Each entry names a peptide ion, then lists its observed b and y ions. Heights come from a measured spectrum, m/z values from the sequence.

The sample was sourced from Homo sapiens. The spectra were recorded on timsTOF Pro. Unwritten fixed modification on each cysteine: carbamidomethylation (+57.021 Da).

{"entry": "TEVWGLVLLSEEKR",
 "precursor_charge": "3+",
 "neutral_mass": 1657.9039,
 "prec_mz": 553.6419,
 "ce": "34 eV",
 "moz": [648.3311,761.4152,381.2112,303.2139,665.3799,973.5677,231.0975,432.2565,543.8295,561.2991,573.2667,874.4993,898.5033,1329.7526,686.3508,1143.6732,785.4192],
 "rel_int": [100,83,74,62,62,60,50,47,42,42,38,34,33,33,30,17,11],
 "label": ["y5+","y6+","y6++","y2+","y11++","y8+","b2+","y3+","y9++","y4+","b5+","y7+","b8+","y11+","b6+","y10+","b7+"]}

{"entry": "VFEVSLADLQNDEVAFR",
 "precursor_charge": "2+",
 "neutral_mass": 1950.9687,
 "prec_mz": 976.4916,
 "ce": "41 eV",
 "moz": [376.1867,393.2245,850.4053,1277.6121,746.4083,562.2871,1102.5779,974.5193,978.4639,475.2551,1206.5750,1091.5480,247.1441,492.2929,861.4352,736.3624,675.3712,1390.6962,621.3355,322.1874,1576.7965,1216.6208,1460.6903,1477.7281],
 "rel_int": [100,94,93,84,73,69,62,60,60,60,59,56,50,49,49,48,33,24,22,19,17,12,10,10],
 "label": ["b3+","y3+","y7+","y11+","b7+","b5+","b10+","b9+","y8+","b4+","y10+","y9+","b2+","y4+","b8+","y6+","b6+","y12+","y5+","y2+","y14+","b11+","b13+","y13+"]}

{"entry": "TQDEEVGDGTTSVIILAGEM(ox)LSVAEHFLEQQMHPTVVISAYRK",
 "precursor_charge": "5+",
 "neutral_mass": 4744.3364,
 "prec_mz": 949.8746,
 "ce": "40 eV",
 "moz": [829.4458,702.2941,874.3425,1285.6628,1192.6127,1220.4913,1133.6677,1415.7225,1032.4116,759.3156],
 "rel_int": [100,53,49,48,44,35,34,33,31,24],
 "label": ["y14++","b6+","b8+","y22++","y20++","b12+","y10+","y24++","b10+","b7+"]}

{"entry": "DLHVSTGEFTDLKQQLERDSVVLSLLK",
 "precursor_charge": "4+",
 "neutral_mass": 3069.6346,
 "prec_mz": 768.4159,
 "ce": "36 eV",
 "moz": [814.4725,986.4578,544.2563,750.4432,1087.5055,850.4179,878.5200,1202.5323,1043.0994,935.0620,465.2456,493.7325,839.3893,565.3506],
 "rel_int": [100,88,76,76,67,63,61,61,60,56,55,41,40,20],
 "label": ["y14++","b9+","b10++","y13++","b10+","b15++","y15++","b11+","y18++","y16++","b4+","b9++","b8+","y10++"]}

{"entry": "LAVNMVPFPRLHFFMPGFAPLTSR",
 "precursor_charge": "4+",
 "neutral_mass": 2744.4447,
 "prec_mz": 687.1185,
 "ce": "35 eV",
 "moz": [573.3355,287.1714,644.3726,1059.5590,398.2398,476.2827,945.5153,937.4984,628.3487,848.4625,529.2803,473.2613,1076.5558,262.1510,791.4410,538.7815,1109.0931],
 "rel_int": [100,53,50,42,41,40,36,34,34,34,31,29,28,26,21,20,4],
 "label": ["y5+","y5++","y6+","y18++","b4+","y4+","y9+","y16++","b6+","y8+","b5+","y9++","y10+","y2+","y7+","y10++","y19++"]}

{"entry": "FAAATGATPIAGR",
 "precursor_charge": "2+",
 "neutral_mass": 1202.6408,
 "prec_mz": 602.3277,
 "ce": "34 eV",
 "moz": [843.4683,742.4206,914.5054,513.3143,614.3621,1056.5796,985.5425,685.3992,290.1499,219.1128,303.1775,519.2562,361.1870,590.2933,416.2616,691.3409,462.2347,232.1404],
 "rel_int": [100,91,66,66,50,33,32,30,28,19,13,10,10,10,8,7,6,2],
 "label": ["y9+","y8+","y10+","y5+","y6+","y12+","y11+","y7+","b3+","b2+","y3+","b6+","b4+","b7+","y4+","b8+","b5+","y2+"]}

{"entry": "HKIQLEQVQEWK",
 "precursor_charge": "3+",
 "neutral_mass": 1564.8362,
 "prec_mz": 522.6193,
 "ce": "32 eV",
 "moz": [552.8116,439.2481,333.1921,689.3617,507.3038,749.4305,817.4203,462.2347],
 "rel_int": [100,75,54,41,40,37,24,14],
 "label": ["b9++","b7++","y2+","y5+","b4+","b6+","y6+","y3+"]}